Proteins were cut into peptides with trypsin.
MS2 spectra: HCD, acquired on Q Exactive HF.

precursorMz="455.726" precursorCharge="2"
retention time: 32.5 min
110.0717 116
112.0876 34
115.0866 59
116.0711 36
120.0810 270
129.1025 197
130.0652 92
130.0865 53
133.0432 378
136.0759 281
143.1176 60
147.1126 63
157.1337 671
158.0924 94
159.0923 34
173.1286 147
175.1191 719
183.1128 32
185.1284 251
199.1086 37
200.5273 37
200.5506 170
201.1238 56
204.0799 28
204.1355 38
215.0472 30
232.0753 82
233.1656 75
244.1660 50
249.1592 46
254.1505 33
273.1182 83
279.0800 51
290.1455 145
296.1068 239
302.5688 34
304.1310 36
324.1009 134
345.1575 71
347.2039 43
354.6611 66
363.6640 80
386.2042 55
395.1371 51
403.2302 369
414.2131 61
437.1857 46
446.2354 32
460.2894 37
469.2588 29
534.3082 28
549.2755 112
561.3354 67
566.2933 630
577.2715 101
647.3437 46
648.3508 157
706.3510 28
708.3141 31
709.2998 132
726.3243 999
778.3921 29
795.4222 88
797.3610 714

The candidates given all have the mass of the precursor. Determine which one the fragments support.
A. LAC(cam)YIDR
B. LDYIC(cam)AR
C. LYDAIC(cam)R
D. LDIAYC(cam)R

A, LAC(cam)YIDR. Ion matches (b and y): 9 for A, 2 for B, 2 for C and 2 for D.

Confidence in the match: 99%
Annotated peaks:
175.1191  y1
290.1455  y2
403.2302  y3
566.2933  y4
726.3243  y5
363.6640  y5^2+
797.3610  y6
185.1284  b2
345.1575  b3
158.0924  y1-NH3
273.1182  y2-NH3
386.2042  y3-NH3
708.3141  y5-H2O
709.2998  y5-NH3
354.6611  y5-H2O^2+
157.1337  a2
204.0799  internal-AC(cam)-CO
232.0753  internal-AC(cam)
296.1068  internal-C(cam)Y-CO
324.1009  internal-C(cam)Y
395.1371  internal-AC(cam)Y
437.1857  internal-C(cam)YI
112.0876  imm R-NH3
133.0432  imm C(cam)
136.0759  imm Y